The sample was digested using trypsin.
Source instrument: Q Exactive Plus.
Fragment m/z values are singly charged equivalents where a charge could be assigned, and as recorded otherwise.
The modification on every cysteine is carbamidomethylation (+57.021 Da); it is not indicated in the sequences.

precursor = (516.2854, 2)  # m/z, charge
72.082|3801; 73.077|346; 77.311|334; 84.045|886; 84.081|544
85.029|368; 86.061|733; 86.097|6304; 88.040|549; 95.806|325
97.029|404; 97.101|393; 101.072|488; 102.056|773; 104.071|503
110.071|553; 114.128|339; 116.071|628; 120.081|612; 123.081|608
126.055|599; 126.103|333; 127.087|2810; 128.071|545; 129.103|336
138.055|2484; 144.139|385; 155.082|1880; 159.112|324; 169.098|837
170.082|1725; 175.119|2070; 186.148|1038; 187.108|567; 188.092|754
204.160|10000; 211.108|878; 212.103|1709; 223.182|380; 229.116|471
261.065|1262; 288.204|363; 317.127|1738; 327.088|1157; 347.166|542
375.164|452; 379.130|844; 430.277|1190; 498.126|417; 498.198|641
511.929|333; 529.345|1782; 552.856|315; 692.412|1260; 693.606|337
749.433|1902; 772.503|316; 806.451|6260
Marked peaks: none
Interpretation: no reliable match
Measured neutral mass: 1030.556 Da